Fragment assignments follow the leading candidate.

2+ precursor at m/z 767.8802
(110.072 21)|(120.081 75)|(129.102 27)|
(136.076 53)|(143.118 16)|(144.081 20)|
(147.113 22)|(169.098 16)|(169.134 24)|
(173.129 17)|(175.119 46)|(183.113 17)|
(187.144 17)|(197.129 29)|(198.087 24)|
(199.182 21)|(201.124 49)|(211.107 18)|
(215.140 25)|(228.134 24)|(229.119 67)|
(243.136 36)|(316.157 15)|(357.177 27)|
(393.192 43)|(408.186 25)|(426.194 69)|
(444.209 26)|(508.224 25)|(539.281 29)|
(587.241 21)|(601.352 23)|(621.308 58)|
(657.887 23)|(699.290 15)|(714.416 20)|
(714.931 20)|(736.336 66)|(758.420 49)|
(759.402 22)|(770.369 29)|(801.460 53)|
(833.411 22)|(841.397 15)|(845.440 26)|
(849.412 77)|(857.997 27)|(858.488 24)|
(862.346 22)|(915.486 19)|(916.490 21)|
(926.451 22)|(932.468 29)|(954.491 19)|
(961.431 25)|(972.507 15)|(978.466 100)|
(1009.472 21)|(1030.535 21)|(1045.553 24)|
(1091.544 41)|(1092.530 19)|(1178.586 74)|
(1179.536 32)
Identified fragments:
175.119: y1
393.192: y3
508.224: y4
621.308: y5
736.336: y6
849.412: y7
978.466: y8
1091.544: y9
1178.586: y10
229.119: b2
357.177: b3
444.209: b4
961.431: y8-17
211.107: b2-18
426.194: b4-18
539.281: b5-18
201.124: a2
215.140: internal-LE-28
228.134: internal-VQ
243.136: internal-LE
Proposed sequence: [Formyl]-TVQSLEIDLDSMR
Conf.: 85%
Alternatives: none
Formula: C63H107N17O25S; Monoisotopic mass: 1533.7345 Da; Intensity explained: 46%; Bond coverage: 10 of 12; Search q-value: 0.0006; From protein: Keratin, type I cytoskeletal 18 (KRT18, P05783); Organism: Homo sapiens; Neutral mass: 1533.746 Da; Residues whose order the peaks leave open: T1-V2, S11-M12

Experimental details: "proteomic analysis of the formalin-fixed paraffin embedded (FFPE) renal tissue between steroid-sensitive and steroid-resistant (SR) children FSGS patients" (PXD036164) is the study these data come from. The sample was obtained from Homo sapiens. Proteolytic enzyme: trypsin. Peptides were fragmented with HCD and the spectra were recorded on Q Exactive HF.